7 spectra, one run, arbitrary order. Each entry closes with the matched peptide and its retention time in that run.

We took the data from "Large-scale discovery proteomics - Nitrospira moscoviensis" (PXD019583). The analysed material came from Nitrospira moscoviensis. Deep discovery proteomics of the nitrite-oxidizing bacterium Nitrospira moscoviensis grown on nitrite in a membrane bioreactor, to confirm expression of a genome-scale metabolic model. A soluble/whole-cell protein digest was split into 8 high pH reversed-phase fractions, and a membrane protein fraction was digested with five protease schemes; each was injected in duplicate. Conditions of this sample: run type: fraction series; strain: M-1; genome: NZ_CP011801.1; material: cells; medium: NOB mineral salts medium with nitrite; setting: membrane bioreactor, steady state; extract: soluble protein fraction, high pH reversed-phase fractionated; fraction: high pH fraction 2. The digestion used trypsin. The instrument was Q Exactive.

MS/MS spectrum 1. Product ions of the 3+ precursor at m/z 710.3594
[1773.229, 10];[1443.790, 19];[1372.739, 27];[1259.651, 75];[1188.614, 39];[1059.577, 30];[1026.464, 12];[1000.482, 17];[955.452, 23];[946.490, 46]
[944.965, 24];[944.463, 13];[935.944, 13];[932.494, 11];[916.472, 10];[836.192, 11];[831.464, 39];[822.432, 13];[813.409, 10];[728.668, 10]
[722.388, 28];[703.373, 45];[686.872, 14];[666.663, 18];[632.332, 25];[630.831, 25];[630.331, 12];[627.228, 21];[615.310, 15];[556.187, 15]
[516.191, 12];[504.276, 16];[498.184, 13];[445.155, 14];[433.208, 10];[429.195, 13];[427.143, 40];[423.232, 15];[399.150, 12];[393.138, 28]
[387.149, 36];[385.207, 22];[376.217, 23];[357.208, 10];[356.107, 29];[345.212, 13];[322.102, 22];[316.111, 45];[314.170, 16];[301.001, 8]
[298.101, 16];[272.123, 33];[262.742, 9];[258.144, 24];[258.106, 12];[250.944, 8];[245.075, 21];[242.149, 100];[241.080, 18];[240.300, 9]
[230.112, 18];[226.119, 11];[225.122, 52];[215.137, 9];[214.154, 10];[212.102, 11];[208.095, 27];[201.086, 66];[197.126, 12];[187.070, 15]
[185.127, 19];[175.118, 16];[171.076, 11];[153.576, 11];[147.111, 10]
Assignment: LQEDAEALAELDKAQQTQK [99%]
Peak annotations:
y1 147.11
AL internal 185.13
DA internal 187.07
AE internal 201.09
QT-H2O internal 212.10
a2 214.15
b2-NH3 225.12
QT internal 230.11
b2 242.15
ED internal 245.08
QE internal 258.11
y2-NH3 258.14
AEA internal 272.12
EDA-H2O internal 298.10
EAL internal 314.17
EDA internal 316.11
y3 376.22
AEAL internal 385.21
DAEA internal 387.15
AELD internal 429.20
EDAE internal 445.16
y4 504.28
y5-NH3 615.31
y11^2 630.33
y5 632.33
y12^2 686.87
y6 703.37
y13^2 722.39
b15^2 813.41
y15^2 822.43
y7 831.46
y17-NH3^2 935.94
y17^2 944.46
y17^2 M+1 944.97
y8 946.49
y9 1059.58
y10 1188.61
y11 1259.65
y12 1372.74
y13 1443.79
Retention time: 57.7 min

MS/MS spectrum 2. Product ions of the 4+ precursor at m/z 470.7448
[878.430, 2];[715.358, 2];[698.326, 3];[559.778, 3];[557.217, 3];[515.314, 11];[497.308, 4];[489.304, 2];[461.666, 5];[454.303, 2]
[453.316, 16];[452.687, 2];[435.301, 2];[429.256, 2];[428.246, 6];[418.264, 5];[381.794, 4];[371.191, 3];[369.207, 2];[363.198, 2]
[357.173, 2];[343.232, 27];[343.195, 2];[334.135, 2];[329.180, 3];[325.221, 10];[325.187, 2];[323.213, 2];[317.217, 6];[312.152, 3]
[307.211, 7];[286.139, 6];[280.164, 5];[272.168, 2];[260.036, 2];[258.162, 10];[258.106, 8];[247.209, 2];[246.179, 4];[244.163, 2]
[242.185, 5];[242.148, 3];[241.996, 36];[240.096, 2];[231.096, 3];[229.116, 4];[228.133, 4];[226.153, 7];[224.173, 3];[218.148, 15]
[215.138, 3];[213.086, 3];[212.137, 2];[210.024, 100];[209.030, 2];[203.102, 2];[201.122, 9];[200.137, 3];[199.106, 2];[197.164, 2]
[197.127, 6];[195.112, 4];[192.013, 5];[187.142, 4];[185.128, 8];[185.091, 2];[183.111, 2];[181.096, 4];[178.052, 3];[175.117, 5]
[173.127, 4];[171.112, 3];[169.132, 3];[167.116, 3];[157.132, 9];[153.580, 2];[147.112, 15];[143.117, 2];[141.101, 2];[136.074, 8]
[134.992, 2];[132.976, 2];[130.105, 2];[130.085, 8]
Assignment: KLTEQDYKETEPTVAK [99%]
Peak annotations:
y1-NH3 130.09
immonium Y 136.07
y1 147.11
y2-H2O 200.14
y2-NH3 201.12
y2 218.15
b2-H2O 224.17
b2 242.19
y5^2 258.16
y3 317.22
b3-H2O 325.22
b3 343.23
y4 418.26
y5-H2O 497.31
y5 515.31
b6-NH3 698.33
b6 715.36
Retention time: 27.2 min

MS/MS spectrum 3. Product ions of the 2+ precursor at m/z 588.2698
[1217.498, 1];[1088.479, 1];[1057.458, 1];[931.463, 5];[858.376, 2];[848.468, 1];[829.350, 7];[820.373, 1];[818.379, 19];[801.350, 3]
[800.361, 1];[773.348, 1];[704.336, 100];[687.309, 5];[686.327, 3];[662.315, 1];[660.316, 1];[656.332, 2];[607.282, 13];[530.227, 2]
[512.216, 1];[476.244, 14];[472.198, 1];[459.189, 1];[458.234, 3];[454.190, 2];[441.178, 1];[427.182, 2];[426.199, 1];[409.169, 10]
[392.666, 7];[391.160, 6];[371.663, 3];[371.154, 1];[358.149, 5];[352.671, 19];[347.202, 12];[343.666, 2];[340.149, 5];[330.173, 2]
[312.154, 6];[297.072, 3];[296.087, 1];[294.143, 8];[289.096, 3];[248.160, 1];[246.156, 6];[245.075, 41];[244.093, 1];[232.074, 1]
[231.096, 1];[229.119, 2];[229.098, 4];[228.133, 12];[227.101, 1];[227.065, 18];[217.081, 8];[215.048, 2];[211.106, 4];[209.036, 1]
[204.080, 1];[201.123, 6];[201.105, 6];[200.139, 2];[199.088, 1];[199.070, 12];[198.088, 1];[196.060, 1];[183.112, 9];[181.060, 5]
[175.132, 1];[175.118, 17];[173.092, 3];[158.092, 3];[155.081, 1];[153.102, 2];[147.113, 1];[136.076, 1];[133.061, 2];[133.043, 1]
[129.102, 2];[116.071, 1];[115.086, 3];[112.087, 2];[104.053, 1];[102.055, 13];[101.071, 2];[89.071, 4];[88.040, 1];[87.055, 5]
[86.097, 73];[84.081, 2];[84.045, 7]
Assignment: EDLNPMETAR [99%]
Peak annotations:
immonium E-H2O 84.05
immonium L/I 86.10
immonium N 87.06
immonium D 88.04
a1 102.06
immonium M 104.05
immonium R-NH3 112.09
TA-H2O internal 155.08
y1-NH3 158.09
TA internal 173.09
y1 175.12
LN-CO internal 200.14
PM-CO internal 201.11
DL-CO internal 201.12
a2 217.08
b2-H2O 227.07
LN internal 228.13
PM internal 229.10
DL internal 229.12
ET internal 231.10
b2 245.08
y2 246.16
y3-NH3 330.17
b3-H2O 340.15
y6-H2O^2 343.67
y3 347.20
y6^2 352.67
b4-H2O 454.19
y4-H2O 458.23
PMET internal 459.19
b4 472.20
y4 476.24
PMETA internal 530.23
y5 607.28
y6-H2O 686.33
y6-NH3 687.31
y6 704.34
y7-H2O 800.36
y7-NH3 801.35
y7 818.38
y8 931.46
Retention time: 38.0 min

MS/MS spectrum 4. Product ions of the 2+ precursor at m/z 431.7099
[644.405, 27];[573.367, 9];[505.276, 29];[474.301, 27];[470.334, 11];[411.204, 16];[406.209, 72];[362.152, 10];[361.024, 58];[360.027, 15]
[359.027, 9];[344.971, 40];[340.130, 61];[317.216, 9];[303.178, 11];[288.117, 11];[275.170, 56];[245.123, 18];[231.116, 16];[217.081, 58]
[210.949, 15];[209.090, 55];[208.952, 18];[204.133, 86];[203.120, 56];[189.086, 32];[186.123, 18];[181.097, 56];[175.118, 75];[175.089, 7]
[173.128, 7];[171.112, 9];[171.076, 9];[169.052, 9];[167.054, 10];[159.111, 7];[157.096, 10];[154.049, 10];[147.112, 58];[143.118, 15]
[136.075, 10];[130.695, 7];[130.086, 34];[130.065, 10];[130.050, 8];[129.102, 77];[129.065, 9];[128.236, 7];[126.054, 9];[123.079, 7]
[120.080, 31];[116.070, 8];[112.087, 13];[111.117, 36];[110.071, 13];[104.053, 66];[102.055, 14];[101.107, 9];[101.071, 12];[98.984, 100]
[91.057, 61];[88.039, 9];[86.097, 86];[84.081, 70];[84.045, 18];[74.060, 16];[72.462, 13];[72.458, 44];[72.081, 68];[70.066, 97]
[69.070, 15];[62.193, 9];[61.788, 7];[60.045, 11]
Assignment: EPMVMAGK [99%]
Peak annotations:
immonium P 70.07
immonium V 72.08
immonium E-H2O 84.05
immonium K-NH3 84.08
immonium K 101.11
a1 102.06
immonium M 104.05
y1-H2O 129.10
y1-NH3 130.09
y1 147.11
y2-H2O 186.12
y2 204.13
b2-H2O 209.09
y3 275.17
b3-H2O 340.13
MVM internal 362.15
y4 406.21
y5 505.28
Further peaks fit a co-eluting peptide: SEAVLVSR [z=2] - y1 175.12, b2 217.08, b3 288.12, y4 474.30, y5 573.37, y6 644.41
Retention time: 19.1 min

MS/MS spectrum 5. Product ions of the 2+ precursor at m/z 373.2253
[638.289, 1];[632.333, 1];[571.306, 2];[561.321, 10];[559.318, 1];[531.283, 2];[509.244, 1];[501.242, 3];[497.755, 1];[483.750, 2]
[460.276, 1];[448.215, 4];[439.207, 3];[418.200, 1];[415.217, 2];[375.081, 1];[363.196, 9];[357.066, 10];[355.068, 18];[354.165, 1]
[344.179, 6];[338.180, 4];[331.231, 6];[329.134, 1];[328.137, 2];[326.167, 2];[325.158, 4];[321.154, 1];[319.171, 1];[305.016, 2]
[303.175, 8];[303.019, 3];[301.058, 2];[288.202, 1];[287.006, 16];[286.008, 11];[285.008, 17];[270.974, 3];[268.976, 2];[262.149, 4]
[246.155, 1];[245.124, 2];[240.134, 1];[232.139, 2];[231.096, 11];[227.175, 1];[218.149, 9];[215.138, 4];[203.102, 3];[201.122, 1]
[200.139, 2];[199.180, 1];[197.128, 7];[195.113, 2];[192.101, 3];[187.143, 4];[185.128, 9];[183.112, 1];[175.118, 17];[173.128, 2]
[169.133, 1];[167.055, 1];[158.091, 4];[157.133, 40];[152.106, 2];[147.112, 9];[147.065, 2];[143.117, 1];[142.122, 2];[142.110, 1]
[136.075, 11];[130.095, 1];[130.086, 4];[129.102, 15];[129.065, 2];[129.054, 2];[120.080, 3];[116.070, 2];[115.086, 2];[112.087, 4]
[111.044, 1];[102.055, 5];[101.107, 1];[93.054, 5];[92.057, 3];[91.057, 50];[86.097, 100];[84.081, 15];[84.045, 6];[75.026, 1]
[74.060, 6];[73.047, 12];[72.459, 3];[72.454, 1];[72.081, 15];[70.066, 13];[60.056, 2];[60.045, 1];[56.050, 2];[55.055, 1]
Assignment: ALTELAK [95%]
Peak annotations:
immonium T 74.06
immonium E-H2O 84.05
immonium K-NH3 84.08
immonium L/I 86.10
immonium K 101.11
immonium E 102.06
y1-H2O 129.10
y1-NH3 130.09
y1 147.11
a2 157.13
b2 185.13
y2-H2O 200.14
y2-NH3 201.12
y2 218.15
LTE-H2O internal 326.17
y3 331.23
LTE internal 344.18
b4 415.22
y4 460.28
y5 561.32
Retention time: 18.4 min

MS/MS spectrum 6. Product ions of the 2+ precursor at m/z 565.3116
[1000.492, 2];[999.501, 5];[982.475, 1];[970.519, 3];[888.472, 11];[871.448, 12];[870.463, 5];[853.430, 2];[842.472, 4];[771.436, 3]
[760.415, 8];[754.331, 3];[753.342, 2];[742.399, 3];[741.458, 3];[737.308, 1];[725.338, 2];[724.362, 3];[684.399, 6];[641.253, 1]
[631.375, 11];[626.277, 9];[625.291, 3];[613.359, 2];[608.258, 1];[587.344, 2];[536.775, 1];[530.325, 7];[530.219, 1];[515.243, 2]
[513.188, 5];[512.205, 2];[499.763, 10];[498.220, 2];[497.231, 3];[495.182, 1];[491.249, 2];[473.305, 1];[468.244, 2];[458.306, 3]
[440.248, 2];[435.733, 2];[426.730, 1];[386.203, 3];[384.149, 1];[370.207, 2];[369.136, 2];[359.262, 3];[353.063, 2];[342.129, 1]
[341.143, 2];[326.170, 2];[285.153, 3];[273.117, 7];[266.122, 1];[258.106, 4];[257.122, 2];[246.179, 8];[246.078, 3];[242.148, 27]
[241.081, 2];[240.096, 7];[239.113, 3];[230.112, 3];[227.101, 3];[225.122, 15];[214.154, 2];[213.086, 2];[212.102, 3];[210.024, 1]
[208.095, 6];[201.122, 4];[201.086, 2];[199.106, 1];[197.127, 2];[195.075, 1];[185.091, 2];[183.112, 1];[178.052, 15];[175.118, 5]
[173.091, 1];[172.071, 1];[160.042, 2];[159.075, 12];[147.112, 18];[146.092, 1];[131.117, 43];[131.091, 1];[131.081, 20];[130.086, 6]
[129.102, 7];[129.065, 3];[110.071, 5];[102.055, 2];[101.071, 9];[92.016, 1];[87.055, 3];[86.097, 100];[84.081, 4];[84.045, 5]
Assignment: LQQETGNLVK [99%]
Peak annotations:
immonium E-H2O 84.05
immonium K-NH3 84.08
immonium L/I 86.10
immonium N 87.06
immonium Q 101.07
immonium E 102.06
y1-H2O 129.10
y1-NH3 130.09
TG-CO internal 131.08
y1-NH3 M+1 131.09
y1 147.11
TG internal 159.08
GN internal 172.07
a2 214.15
b2-NH3 225.12
QE-CO internal 230.11
QE-H2O internal 240.10
b2 242.15
y2 246.18
QQ internal 257.12
QE internal 258.11
TGN internal 273.12
GNL internal 285.15
y3 359.26
b3 370.21
TGNL internal 386.20
y8-H2O^2 435.73
y4 473.31
y9-H2O^2 499.76
y5 530.33
y6-H2O 613.36
y6 631.38
y7-H2O 742.40
b7-H2O 753.34
b7-NH3 754.33
y7 760.42
y8-H2O 870.46
y8-NH3 871.45
y8 888.47
y9-NH3 999.50
Retention time: 22.8 min

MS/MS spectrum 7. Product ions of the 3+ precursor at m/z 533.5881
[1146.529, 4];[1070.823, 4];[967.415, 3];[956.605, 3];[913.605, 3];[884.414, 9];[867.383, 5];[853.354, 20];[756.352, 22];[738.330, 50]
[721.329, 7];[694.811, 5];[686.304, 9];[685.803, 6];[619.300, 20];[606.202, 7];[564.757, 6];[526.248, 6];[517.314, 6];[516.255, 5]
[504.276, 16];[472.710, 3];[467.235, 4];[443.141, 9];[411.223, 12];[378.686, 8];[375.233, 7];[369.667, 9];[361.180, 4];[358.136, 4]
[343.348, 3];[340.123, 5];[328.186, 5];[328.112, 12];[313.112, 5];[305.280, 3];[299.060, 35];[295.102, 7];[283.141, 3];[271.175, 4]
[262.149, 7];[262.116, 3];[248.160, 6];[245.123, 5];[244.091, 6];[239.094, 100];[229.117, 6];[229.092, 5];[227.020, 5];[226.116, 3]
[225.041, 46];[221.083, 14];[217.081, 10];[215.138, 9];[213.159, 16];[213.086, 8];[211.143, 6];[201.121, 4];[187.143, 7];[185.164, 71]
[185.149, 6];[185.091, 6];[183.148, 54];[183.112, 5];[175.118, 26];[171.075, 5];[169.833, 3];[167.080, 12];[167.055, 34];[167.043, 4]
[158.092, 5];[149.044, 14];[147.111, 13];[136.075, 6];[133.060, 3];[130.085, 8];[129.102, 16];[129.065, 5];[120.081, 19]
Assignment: PIENNFQHDELSR [99%]
Peak annotations:
immonium F 120.08
y1-NH3 158.09
y1 175.12
a2 183.15
b2 211.14
y2-NH3 245.12
y2 262.15
ENN-H2O internal 340.12
ENN internal 358.14
y3 375.23
y6^2 378.69
y4 504.28
y8^2 516.26
y9-NH3^2 564.76
y5 619.30
y11-H2O^2 685.80
y11-NH3^2 686.30
y11^2 694.81
y6 756.35
y7-NH3 867.38
y7 884.41
Further peaks fit a co-eluting peptide: VIDPDDYTK [z=2] - y1 147.11, b2 213.16, y2 248.16, b3 328.19, y3 411.22, y4 526.25, y6 738.33, y7 853.35
Retention time: 36.2 min